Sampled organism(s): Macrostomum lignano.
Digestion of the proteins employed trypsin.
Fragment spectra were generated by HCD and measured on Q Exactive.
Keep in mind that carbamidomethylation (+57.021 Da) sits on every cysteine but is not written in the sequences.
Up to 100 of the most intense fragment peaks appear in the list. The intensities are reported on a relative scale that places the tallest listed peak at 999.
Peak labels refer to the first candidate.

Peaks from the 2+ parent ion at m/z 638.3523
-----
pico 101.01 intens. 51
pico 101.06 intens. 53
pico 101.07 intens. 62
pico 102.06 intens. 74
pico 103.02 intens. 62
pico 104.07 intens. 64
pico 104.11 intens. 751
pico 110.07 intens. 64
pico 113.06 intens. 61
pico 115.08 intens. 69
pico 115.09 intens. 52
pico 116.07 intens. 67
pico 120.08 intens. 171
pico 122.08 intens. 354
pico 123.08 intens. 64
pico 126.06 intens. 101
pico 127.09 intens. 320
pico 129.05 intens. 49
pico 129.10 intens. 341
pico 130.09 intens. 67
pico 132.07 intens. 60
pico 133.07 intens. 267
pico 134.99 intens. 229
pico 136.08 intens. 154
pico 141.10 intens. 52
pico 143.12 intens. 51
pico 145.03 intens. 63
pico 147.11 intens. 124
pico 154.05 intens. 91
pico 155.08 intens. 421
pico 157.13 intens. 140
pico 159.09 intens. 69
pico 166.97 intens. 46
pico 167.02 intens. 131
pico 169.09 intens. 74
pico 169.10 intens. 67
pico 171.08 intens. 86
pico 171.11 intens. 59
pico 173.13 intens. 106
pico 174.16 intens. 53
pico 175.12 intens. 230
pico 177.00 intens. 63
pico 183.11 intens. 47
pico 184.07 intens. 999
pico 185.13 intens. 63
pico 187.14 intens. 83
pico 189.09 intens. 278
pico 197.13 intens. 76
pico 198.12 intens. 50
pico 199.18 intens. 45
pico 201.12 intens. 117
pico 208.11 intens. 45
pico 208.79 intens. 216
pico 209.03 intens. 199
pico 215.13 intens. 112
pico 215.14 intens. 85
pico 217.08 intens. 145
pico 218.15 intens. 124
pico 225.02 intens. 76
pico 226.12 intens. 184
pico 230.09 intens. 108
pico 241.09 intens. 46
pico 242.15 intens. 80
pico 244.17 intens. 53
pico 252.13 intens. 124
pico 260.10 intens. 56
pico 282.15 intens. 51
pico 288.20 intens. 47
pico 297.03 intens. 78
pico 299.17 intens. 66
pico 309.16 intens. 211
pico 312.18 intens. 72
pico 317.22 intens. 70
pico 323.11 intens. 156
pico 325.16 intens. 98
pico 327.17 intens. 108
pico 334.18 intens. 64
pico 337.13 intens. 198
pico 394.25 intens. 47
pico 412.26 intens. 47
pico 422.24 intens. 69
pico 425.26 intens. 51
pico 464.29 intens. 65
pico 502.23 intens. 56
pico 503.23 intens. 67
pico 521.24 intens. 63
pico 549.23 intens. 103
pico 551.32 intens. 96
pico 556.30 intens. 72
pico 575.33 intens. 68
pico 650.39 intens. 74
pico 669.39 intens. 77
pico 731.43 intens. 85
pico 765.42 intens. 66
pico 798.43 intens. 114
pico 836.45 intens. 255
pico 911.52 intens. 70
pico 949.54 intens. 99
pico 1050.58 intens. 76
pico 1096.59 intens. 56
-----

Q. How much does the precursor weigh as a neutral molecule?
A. 1274.690 Da, the result of (m/z minus 1.00728) times 2.

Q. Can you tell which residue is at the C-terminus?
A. Lysine, i.e. K.

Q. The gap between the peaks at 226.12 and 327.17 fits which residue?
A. Difference 101.05, in line with threonine (T) (residue mass 101.05).

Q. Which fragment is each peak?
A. 147.11 = y1 +K | 218.15 = y2 +A | 317.22 = y3 +V | 464.29 = y4 +F | 551.32 = y5 +S | 650.39 = y6 +V | 765.42 = y7 +D | 836.45 = y8 +A | 949.54 = y9 +I | 1050.58 = y10 +T | 155.08 = b2 +GP | 226.12 = b3 +A | 327.17 = b4 +T | 129.10 = y1-H2O | 130.09 = y1-NH3 | 201.12 = y2-NH3 | 208.11 = b3-H2O | 309.16 = b4-H2O | 422.24 = b5-H2O | 127.09 = a2 | 198.12 = a3 | 299.17 = a4 | 334.18 = int VSF | 120.08 = imm(F)

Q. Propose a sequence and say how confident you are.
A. GPATIADVSFVAK, probability 99%